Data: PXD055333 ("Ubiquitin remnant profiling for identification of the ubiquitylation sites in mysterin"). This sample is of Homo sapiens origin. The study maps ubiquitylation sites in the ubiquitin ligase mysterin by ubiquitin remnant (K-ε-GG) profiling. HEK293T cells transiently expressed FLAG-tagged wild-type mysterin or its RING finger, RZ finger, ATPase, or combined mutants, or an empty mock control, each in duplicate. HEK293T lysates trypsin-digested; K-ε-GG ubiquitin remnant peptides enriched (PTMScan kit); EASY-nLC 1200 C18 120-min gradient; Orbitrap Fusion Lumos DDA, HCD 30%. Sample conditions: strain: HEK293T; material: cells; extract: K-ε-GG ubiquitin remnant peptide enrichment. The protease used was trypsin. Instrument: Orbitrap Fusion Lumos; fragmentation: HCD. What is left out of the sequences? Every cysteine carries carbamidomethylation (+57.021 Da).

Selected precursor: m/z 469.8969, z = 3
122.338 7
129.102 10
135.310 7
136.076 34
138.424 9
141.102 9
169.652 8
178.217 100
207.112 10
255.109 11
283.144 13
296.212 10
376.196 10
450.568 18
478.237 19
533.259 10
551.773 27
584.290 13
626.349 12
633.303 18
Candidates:
- AAYFEK(gg)NHGTR | 0.90
Mods: a diglycine remnant of ubiquitin on K6; Explained intensity: 31%; Cleavages seen: 4 of 10; Taxon: Homo sapiens; Precursor neutral mass: 1406.669 Da; Order not fixed by the main ion series: E5-K6, N7-R11
Matched peaks: 136.076 (Imm-Y), 478.237 (y7^2+), 551.773 (y8^2+), 584.290 (y5), 633.303 (y9^2+)